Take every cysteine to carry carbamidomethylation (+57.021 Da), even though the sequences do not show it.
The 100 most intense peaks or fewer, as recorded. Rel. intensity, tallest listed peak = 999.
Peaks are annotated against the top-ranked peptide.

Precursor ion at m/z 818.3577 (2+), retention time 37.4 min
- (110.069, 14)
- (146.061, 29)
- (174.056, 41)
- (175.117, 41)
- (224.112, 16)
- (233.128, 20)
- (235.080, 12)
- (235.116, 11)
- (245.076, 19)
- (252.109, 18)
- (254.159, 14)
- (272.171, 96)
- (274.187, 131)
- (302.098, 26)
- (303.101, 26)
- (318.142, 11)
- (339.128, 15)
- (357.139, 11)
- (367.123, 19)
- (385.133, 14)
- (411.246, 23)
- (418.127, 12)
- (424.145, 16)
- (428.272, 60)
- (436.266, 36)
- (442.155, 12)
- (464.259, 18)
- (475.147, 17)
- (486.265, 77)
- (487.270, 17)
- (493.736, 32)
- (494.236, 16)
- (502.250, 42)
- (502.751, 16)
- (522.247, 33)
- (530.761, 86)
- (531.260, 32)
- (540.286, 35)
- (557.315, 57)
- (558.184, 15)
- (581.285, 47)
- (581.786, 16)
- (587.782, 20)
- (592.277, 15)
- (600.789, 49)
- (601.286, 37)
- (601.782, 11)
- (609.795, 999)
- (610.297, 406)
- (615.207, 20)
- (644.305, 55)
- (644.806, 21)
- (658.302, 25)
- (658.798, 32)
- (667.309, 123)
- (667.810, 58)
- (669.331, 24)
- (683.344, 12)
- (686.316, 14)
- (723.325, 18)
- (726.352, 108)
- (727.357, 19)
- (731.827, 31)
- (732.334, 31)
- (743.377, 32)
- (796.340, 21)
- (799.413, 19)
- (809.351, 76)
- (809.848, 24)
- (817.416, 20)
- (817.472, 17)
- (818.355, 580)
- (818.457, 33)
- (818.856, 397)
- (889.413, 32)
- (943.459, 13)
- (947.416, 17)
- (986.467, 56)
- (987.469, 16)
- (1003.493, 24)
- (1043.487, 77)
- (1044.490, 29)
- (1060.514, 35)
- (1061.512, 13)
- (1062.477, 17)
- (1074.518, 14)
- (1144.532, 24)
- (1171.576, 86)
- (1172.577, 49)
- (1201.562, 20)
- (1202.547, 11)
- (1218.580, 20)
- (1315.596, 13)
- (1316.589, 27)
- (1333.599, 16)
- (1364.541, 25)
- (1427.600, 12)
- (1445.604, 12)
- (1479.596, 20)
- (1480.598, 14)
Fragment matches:
175.117: y(1)
254.159: y(2)-H2O
272.171: y(2)
318.142: GPY internal
411.246: y(3)-NH3
428.272: y(3)
493.736: y(8)-NH3^2
494.236: y(8)-NH3^2+i
502.250: y(8)^2
502.751: y(8)^2+i
522.247: y(9)-NH3^2
530.761: y(9)^2
531.260: y(9)^2+i
540.286: y(4)-NH3
557.315: y(4)
581.285: y(10)^2
581.786: y(10)^2+i
600.789: y(11)-H2O^2
601.286: y(11)-H2O^2+i
601.782: y(11)-H2O^2+2i
609.795: y(11)^2
610.297: y(11)^2+i
658.302: y(12)-NH3^2
658.798: y(12)-NH3^2+i
669.331: y(5)-NH3
726.352: y(6)-NH3
727.357: y(6)-NH3+i
732.334: PYGEER internal
743.377: y(6)
809.351: precursor-H2O^2
809.848: precursor-H2O^2+i
818.355: precursor^2
818.856: precursor^2+i
889.413: y(7)-NH3
986.467: y(8)-NH3
987.469: y(8)-NH3+i
1003.493: y(8)
1043.487: y(9)-NH3
1044.490: y(9)-NH3+i
1060.514: y(9)
1061.512: y(9)+i
1144.532: y(10)-NH3
1201.562: y(11)-NH3
1218.580: y(11)
1315.596: y(12)-NH3
1364.541: b(12)
Possible peptides:
  [Carbamyl]-MENGTGPYGEERPR (90%)
Modified residues: carbamylation on the N-terminus
Source protein: tRNA (guanine(26)-N(2))-dimethyltransferase (TRMT1, Q9NXH9)
Location: 37-50
Taxon: Homo sapiens

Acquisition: Biological source: Homo sapiens. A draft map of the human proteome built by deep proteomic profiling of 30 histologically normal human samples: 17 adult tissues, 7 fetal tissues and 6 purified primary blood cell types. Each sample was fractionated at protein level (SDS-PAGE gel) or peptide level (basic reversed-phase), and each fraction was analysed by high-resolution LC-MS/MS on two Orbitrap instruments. Experimental condition: clinical group: histologically normal; time: adult; material: CD8+ T cells; extract: basic reversed-phase peptide fractionation; method: basic reversed-phase fractionation, LTQ Orbitrap Elite; fraction: 14. Method used for fragmentation: HCD.